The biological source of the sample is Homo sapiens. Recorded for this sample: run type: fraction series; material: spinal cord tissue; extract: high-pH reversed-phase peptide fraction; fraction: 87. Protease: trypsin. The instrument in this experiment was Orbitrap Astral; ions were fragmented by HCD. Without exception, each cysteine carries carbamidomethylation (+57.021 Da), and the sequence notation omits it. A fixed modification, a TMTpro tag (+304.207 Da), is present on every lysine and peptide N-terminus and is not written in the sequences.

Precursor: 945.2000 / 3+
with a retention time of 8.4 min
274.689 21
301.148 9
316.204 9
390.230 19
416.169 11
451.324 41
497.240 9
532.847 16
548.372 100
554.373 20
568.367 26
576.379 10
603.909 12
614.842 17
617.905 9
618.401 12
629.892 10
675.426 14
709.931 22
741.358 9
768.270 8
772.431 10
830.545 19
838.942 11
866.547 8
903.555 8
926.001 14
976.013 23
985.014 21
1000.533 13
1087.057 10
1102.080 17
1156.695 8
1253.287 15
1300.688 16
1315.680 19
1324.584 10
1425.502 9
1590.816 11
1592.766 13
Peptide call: KVVEAVNSDSDSEFGIPK
P(correct): 90%
Modifications: only the fixed ones | Molecular formula: C107[13C]21H208N24[15N]6O40 | Calculated mass: 2832.5691 Da | Precursor error: +3.2 ppm | Cleavages seen: 7 of 17 | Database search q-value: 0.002 | Source protein: DNA topoisomerase 2-beta (TOP2B, Q02880) | Neutral mass: 2832.578 Da | Order taken from the database: K1-E4, N7-E13, F14-G15
Interpreted peaks: 451.324 is y1; 548.372 is y2; 274.689 is y2(2+); 532.847 is b4(2+); 568.367 is b5(2+); 617.905 is b6(2+); 985.014 is b13(2+); 1087.057 is b15(2+); 709.931 is b8-NH3(2+); 976.013 is b13-H2O(2+); 301.148 is int VNS; 618.401 is b6(2+)+i